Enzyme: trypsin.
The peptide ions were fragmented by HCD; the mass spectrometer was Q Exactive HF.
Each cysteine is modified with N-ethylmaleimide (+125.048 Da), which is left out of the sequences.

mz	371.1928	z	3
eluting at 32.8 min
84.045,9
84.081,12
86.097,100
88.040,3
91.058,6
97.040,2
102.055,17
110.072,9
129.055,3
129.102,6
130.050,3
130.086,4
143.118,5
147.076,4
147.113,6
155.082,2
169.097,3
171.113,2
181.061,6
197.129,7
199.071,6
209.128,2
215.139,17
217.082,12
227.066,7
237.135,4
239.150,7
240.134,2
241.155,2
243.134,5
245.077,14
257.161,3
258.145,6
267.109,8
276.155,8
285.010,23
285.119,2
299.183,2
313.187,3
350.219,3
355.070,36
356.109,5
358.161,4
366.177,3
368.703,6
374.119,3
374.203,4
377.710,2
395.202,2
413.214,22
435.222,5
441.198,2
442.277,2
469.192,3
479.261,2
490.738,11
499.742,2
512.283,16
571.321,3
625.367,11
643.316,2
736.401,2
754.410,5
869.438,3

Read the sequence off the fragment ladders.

The precursor's neutral mass is 1110.557 Da, given m/z 371.1928 and charge 3+.

y series from the C-terminal end, starting value H2O + H+ (19.018):
y1 147.113: +128.095 = K
y2 276.155: +129.042 = E
y3 413.214: +137.059 = H
y4 512.283: +99.069 = V
y5 625.367: +113.084 = L/I
y6 754.410: +129.043 = E
y7 869.438: +115.028 = D
Step from the final y ion to the whole peptide (MH+): 242.13 = possibly E + L/I, or K + N (order not shown)

The b series goes from the N-terminus, and its starting value is a proton (1.007):
b2 243.134: +242.127 = possibly E + L/I, or K + N (order not shown)
b3 358.161: +115.027 = D

These steps get as far as [242.127]DELVHEK, leaving the gaps open. L is written for L/I.

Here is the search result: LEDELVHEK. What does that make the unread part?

Gap 242.127 -> LE (242.127)
Calculated mass 1110.556 Da; observed 1110.557 Da.

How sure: confident
Fragment matches:
E-H2O immonium	84.05
K-NH3 immonium	84.08
L/I immonium	86.10
D immonium	88.04
E immonium	102.06
H immonium	110.07
y1-H2O	129.10
y1-NH3	130.09
y1	147.11
a2	215.14
internal ED-CO	217.08
internal ED-H2O	227.07
internal VH	237.14
b2	243.13
internal ED	245.08
y2-H2O	258.15
internal HE	267.11
y2	276.16
y5²⁺	313.19
internal LVH	350.22
internal EDE-H2O	356.11
b3	358.16
internal VHE	366.18
y6-H2O²⁺	368.70
internal EDE	374.12
y6²⁺	377.71
y3-H2O	395.20
y3	413.21
y7²⁺	435.22
b4-H2O	469.19
internal ELVH	479.26
y8-H2O²⁺	490.74
y8²⁺	499.74
y4	512.28
y5	625.37
y6-H2O	736.40
y6	754.41
y7	869.44